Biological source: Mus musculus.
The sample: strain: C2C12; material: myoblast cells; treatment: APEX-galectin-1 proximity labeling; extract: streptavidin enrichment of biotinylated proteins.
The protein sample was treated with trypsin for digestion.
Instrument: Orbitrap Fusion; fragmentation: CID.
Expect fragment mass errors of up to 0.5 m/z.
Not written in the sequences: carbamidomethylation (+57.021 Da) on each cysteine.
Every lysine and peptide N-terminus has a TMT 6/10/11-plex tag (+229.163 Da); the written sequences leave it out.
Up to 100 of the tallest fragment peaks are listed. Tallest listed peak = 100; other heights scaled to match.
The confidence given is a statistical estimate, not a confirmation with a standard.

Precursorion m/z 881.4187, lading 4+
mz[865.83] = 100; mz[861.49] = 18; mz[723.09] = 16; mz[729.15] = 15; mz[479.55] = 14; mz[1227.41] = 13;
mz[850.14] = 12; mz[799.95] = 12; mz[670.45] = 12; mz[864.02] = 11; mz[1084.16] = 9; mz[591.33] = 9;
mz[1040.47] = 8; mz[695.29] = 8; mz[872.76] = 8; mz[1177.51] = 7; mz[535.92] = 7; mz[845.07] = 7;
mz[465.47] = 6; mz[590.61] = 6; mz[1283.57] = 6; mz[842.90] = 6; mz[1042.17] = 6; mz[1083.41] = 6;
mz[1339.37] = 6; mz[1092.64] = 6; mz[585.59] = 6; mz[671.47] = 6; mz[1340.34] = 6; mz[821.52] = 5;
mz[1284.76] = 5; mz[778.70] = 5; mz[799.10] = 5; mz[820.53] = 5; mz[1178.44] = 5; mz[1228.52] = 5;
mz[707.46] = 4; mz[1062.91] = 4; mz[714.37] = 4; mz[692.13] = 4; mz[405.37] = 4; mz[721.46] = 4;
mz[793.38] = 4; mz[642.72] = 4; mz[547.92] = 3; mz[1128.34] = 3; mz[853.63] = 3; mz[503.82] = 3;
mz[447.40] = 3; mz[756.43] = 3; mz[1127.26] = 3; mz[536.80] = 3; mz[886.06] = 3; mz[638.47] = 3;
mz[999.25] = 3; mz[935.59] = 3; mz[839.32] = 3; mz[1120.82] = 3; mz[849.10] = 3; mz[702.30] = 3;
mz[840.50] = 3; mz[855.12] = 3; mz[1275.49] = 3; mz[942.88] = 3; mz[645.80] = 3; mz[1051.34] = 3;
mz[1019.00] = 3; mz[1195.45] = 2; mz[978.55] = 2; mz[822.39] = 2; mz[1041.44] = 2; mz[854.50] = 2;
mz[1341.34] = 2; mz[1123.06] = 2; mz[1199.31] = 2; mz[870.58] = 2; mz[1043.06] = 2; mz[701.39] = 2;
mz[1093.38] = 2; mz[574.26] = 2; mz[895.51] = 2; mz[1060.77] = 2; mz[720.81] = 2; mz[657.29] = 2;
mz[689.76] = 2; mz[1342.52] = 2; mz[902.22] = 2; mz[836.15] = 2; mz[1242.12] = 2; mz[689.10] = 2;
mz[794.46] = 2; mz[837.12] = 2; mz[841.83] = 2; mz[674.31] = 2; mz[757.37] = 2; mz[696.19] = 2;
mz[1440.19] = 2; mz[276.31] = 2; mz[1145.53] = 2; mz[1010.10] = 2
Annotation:
  591.33 y5
  692.13 y6
  839.32 y7
  999.25 y8
  1127.26 y9
  1339.37 y11
  670.45 y11^2
  1177.51 y18^2
  1227.41 y19^2
  479.55 b6^2
  695.29 b14^3
  1040.47 b23^3
  850.14 y20-H2O^3
  1340.34 y11 M+1
Shortlist:
1. SQEM[+15.9949]VHLVNKEPSETPDQCM[+15.9949]TADETR - confident, 99%
PTMs: oxidation on M4 and oxidation on M20; Monoisotopic mass: 3521.6478 Da; Bond coverage: 11 of 25; Protein: CD44 antigen (Cd44, P15379); Organism: Mus musculus